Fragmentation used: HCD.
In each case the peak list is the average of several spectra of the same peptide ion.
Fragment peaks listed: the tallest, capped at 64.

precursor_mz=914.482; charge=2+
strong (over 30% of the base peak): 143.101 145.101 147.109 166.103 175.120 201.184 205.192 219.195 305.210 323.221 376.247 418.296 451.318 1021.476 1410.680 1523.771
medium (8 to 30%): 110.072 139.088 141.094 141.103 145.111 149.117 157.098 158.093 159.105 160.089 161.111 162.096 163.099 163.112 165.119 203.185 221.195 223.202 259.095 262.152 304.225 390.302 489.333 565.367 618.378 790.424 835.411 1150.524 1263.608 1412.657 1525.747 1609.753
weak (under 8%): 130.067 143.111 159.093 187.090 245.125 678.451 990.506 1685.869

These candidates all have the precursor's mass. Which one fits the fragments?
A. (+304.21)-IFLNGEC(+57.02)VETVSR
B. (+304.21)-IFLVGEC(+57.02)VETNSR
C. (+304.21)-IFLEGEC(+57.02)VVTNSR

Answer: C
Matching the b and y ions to the spectrum gives 8 for A, 8 for B and 10 for C.

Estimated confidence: 99%
Fragment matches: {"175.120": "y1", "262.152": "y2", "835.411": "y7", "1021.476": "y9", "1150.524": "y10", "1263.608": "y11", "1410.680": "y12", "418.296": "b1", "565.367": "b2", "678.451": "b3", "158.093": "y1-17", "245.125": "y2-17", "390.302": "a1", "305.210": "cleaved tag"}